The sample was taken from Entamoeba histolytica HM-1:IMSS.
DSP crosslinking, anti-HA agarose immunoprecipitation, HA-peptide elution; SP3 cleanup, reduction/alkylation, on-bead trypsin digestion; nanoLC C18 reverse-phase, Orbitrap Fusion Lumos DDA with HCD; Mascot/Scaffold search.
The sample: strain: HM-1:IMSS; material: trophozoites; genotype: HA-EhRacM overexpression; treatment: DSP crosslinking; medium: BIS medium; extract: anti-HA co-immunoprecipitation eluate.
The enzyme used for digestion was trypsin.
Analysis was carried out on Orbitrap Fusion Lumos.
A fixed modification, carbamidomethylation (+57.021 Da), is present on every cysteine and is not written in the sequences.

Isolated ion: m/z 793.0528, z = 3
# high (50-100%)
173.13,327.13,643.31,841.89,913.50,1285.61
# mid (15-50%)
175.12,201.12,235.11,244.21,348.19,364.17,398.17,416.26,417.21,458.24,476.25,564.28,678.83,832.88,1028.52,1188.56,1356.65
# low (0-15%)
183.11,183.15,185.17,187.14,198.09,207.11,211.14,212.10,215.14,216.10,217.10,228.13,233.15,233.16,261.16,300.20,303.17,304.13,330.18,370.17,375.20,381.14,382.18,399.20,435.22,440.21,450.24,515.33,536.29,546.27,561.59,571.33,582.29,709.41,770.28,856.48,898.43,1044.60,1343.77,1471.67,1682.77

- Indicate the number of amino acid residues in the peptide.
  Length: 21 residues.

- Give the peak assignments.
  a2 = 173.13, y1 = 175.12, b2-H2O = 183.11, internal LP-CO = 183.15, b2 = 201.12, internal FS-CO = 207.11, internal LP = 211.14, internal PN = 212.10, internal FS-H2O = 217.10, internal IF-CO = 233.16, internal FS = 235.11, internal IF = 261.16, internal PND = 327.13, b3-H2O = 330.18, b3 = 348.19, internal FSF-H2O = 364.17, internal FSF = 382.18, internal PNDA = 398.17, y3 = 416.26, b4-H2O = 417.21, b4 = 435.22, internal LPND = 440.21, y4 = 515.33, b5-H2O = 564.28, b5 = 582.29, y11++ = 643.31, y12++ = 678.83, y6 = 709.41, y15-H2O++ = 832.88, y15++ = 841.89, y7 = 856.48, y16++ = 898.43, y8 = 913.50, y9 = 1028.52, y10 = 1188.56, y11 = 1285.61, y12 = 1356.65, y13 = 1471.67, y15 = 1682.77

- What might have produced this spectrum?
  SIFSFLPNDAPCN[+0.9840]GFGHVLQR (99%)

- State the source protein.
  Copine, putative (EHI_140260, C4M474), residues 124 to 144.

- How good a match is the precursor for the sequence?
  The mass error is +1.9 ppm, as the calculated m/z is 793.0513.